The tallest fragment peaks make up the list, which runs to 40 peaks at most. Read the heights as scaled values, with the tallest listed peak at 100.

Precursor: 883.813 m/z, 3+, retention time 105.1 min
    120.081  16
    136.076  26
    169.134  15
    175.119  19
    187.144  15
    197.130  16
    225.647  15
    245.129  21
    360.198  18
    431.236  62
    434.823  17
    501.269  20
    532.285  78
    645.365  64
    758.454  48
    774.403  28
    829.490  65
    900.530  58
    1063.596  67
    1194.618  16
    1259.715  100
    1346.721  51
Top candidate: TTLATTNAPFVSVSPVYAALLTAQGR (90%)
Modified residues: none; Formula: C119H193N31O37; Protein match: CAF17 C-terminal domain-containing protein (LOC101265463, A0A3Q7HVA4); Location: 78-103; Neutral mass: 2648.417 Da
Peaks accounted for:
120.08,immonium F
136.08,immonium Y
169.13,internal-PV-CO
175.12,y1+
197.13,internal-PV
245.13,internal-PF
360.20,y3+
431.24,y4+
532.29,y5+
645.37,y6+
758.45,y7+
774.40,b8+
829.49,y8+
900.53,y9+
1063.60,y10+
1259.72,y12+

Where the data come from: Taxon: Solanum lycopersicum. Experimental condition: strain: Micro-Tom; material: stamens from 10 mm floral buds. The peptides result from digestion with trypsin. The mass spectrometer was Q Exactive.